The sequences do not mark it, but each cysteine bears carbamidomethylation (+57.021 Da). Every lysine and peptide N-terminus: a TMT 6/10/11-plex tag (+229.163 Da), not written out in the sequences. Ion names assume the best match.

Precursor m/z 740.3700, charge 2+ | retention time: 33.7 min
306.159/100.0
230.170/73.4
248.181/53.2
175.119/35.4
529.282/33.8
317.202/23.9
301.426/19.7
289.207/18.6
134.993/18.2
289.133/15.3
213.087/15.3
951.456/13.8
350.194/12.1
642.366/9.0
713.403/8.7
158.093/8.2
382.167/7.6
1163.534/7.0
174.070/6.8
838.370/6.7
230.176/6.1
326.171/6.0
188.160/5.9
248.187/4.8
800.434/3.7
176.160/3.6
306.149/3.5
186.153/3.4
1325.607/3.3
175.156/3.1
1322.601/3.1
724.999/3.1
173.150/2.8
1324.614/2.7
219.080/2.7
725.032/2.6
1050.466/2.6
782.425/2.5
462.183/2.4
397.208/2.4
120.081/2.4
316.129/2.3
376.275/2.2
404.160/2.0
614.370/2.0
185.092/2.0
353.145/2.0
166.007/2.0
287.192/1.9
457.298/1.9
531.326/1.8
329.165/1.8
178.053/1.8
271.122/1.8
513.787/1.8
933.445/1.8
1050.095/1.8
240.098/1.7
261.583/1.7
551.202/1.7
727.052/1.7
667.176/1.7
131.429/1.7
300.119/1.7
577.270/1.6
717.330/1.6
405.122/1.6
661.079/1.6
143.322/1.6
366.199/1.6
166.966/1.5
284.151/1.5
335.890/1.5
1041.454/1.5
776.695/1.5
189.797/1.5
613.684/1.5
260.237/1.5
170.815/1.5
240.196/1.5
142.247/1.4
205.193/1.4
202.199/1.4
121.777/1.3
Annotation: y1 (175.119), y2 (306.159), y8 (838.370), y9 (951.456), y11 (1163.534), b1 (317.202), b3 (529.282), b4 (642.366), b5 (713.403), b6 (800.434), y1-NH3 (158.093), y2-NH3 (289.133), y3-NH3 (404.160), y9-H2O (933.445), b6-H2O (782.425), a1 (289.207), a4 (614.370), int. PD-CO (185.092), int. PD (213.087), int. PDI (326.171), int. PDIA (397.208), whole tag (230.170)
Proposed peptide: SPDIASASTDMR, confident
Modifications: only the fixed ones; Chemical formula: C57[13C]4H103N16[15N]O23S; Theoretical neutral mass: 1478.7238 Da; Explained intensity: 62%; Bonds covered: 7 of 11; Precursor neutral mass: 1478.725 Da; Order not fixed by the main ion series: P2-D3, A7-D10

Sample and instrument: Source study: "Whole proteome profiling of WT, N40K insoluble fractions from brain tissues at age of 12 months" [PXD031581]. This sample is of Mus musculus origin. Sample conditions: run type: fraction series; material: hippocampus; time: 12 months of age; extract: RIPA-insoluble fraction (8 M urea, 2% SDS); tmt mix: wild type and N40K transgenic; fraction: 28. Digestion protease: trypsin. Instrument: Q Exactive HF (fragmentation by HCD).